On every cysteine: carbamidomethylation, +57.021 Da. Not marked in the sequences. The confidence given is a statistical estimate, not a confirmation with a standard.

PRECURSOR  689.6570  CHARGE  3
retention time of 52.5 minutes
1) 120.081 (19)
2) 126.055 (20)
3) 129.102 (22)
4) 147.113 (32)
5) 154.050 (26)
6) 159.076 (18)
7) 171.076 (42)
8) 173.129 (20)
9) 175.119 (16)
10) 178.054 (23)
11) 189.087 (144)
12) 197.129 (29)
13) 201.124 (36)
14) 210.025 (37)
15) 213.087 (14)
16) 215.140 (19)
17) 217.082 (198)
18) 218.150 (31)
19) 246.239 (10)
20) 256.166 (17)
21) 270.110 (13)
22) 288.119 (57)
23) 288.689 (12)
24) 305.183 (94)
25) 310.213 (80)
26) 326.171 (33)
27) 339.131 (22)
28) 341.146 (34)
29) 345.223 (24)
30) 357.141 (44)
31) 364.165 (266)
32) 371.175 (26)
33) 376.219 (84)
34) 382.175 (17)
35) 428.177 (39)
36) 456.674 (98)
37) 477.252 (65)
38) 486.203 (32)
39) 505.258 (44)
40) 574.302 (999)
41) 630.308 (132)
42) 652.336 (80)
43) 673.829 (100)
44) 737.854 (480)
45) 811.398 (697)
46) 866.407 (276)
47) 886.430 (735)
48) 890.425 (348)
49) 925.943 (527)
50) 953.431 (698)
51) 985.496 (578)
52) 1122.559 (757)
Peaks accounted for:
y1: 147.113
y2: 218.150
y3: 305.183
y4: 376.219
y5: 505.258
y6: 652.336
y8: 886.430
y9: 985.496
y10: 1122.559
y11²⁺: 630.308
y12²⁺: 673.829
y14²⁺: 737.854
y15²⁺: 811.398
y17²⁺: 890.425
y18²⁺: 925.943
b2: 217.082
b3: 288.119
y1-H2O: 129.102
y2-NH3: 201.124
b3-H2O: 270.110
b4-H2O: 357.141
b5-H2O: 428.177
a2: 189.087
int AS: 159.076
int AYF: 382.175
Imm-F: 120.081
Putative peptide: SEASAFGASHHVAYFEASAK
Chance of being right: 99%
Calculated monoisotopic mass: 2065.9494 Da | Backbone bonds with an ion: 15 of 19 | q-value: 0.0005 | Species: Homo sapiens | Measured neutral mass: 2065.949 Da

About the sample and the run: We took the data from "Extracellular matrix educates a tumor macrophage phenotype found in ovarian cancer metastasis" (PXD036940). Species of origin: Homo sapiens. Recorded for this sample: clinical group: ovarian cancer metastasis; extract: ECM enrichment, urea solubilization, trypsin digest. The proteins were cleaved with trypsin. MS used: Q Exactive.